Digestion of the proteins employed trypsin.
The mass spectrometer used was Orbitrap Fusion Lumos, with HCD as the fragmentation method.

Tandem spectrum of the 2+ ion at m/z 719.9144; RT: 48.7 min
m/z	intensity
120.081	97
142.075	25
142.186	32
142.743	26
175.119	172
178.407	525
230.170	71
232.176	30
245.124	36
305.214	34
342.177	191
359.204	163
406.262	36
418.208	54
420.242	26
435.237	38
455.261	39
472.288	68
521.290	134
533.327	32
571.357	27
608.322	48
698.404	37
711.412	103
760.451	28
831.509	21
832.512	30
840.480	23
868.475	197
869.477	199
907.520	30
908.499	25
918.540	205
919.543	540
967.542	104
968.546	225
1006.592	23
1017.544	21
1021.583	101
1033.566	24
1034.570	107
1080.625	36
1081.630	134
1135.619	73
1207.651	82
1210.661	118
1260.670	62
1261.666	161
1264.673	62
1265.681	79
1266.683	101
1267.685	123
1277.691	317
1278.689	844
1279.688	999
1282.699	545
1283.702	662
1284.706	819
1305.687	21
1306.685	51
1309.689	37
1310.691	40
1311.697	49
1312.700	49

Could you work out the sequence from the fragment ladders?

The precursor m/z of 719.9144 at charge 2+ translates to a neutral mass of 1437.814 Da.

The y series goes from the C-terminus, and its starting value is water plus a proton (19.018):
y1 175.119: +156.101 = R
y3 359.204: +184.085 = maybe P + S; order not shown
y4 472.288: +113.084 = L/I
y5 571.357: +99.069 = V
y7 831.509: +260.152 = maybe F + L/I; order not shown
y8 918.540: +87.031 = S
y9 1033.566: +115.026 = D
End of the y ladder to MH+: 405.26 = T with the terminal +304.21

b series, read from the N-terminus, beginning at a proton (1.007):
b1 406.262: +405.255 = T with the terminal +304.21
b2 521.290: +115.028 = D
b3 608.322: +87.032 = S
b5 868.475: +260.153 = maybe F + L/I; order not shown
b6 967.542: +99.067 = V
b7 1080.625: +113.083 = L/I
Gap from the last b ion to MH+ - H2O: 340.19 = an unresolved gap

Combined: (+304.21)-TDS<260.153>VL<184.085>R. These steps give only the mass of each gap. Any L could be I.

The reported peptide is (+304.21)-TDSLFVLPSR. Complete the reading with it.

Gap 260.153 -> LF (260.152)
Gap 184.085 -> PS (184.085)
Calculated mass 1437.815 Da; observed 1437.814 Da.

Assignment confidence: 0.99
Ion assignments: 918.540 y8, 869.477 b5 isotope, 868.475 b5, 342.177 y3-NH3, 175.119 y1, 359.204 y3, 521.290 b2, 967.542 b6, 120.081 Imm-F, 472.288 y4, 608.322 b3, 455.261 y4-NH3, 1080.625 b7, 406.262 b1, 245.124 y2-NH3, 305.214 intact tag, 571.357 y5, 1033.566 y9, 840.480 a5, 831.509 y7
Probably co-isolated: (+304.21)-DIVQFVPYR/2 at m/z 720.91, with 435.237 y3, 533.327 b2, 760.451 b4, 907.520 b5, 908.499 y7, 1006.592 b6, 1021.583 y8